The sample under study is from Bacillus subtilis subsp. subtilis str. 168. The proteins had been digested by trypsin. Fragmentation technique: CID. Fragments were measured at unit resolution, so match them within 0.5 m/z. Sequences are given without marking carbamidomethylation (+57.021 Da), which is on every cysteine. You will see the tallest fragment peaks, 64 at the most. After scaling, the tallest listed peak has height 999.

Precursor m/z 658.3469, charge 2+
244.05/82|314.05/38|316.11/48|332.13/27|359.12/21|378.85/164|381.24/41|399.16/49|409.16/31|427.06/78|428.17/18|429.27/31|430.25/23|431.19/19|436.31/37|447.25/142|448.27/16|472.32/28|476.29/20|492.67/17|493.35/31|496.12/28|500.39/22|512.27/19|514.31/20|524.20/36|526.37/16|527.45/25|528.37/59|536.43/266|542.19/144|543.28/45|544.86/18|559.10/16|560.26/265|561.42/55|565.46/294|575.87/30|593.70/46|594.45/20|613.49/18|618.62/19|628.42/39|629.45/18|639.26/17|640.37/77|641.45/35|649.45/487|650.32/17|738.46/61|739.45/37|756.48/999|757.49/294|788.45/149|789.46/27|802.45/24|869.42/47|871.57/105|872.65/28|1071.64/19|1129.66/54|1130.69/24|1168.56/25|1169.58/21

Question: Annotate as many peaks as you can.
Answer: y4 447.25, y7 +PVI 756.48, y7(2+) 378.85, y8 +D 871.57, y8(2+) 436.31, y10(2+) +SL 536.43, b3 +EDS 332.13, b8 869.42, y4-H2O 429.27, y11-H2O 1168.56, b3-H2O 314.05, b5-H2O 542.19, b6-H2O 639.26, b5 or y5 560.26, p-H2O(2+) 649.45, y4 M+1 448.27, y7 M+1 757.49, y8 M+1 872.65

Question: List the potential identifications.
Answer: EDSLDPVIGRSK
Certainty: 99%

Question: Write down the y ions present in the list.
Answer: y4, y7, y8 and y10.

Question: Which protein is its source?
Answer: Negative regulator of genetic competence ClpC/MecB (clpC, P37571), residues 176 to 187.

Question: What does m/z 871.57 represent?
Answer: The signal at m/z 871.57 is annotated y8: the last 8 residues (DPVIGRSK), charge 1+.

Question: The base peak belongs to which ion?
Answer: Ion y7 is the peak at m/z 756.48: the last 7 residues (PVIGRSK), charge 1+.